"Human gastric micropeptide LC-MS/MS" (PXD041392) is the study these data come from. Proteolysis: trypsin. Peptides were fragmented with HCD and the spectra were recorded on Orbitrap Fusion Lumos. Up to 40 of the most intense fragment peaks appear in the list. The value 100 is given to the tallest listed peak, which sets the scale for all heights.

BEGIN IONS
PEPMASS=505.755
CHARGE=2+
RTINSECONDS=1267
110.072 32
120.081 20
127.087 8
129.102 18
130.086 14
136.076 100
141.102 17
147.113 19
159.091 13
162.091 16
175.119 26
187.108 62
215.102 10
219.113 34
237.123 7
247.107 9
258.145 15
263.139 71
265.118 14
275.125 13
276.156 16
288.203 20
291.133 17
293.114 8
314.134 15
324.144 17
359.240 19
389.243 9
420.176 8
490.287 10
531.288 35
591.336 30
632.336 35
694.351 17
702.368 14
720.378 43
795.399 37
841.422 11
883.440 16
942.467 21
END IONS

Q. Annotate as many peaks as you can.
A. {"136.08": "Y immonium", "263.14": "a(2)", "720.38": "y(6)", "591.34": "y(5)", "147.11": "y(1)", "129.10": "y(1)-H2O", "291.13": "b(2)", "276.16": "y(2)", "883.44": "y(7)", "258.15": "y(2)-H2O", "702.37": "y(6)-H2O", "130.09": "y(1)-NH3", "265.12": "internal YE-CO", "490.29": "y(4)", "389.24": "y(3)", "420.18": "b(3)", "293.11": "internal YE"}

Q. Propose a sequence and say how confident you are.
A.
1. [Delta:H(2)C(2)]-TYETTLEK - 85%
2. none of these - 15%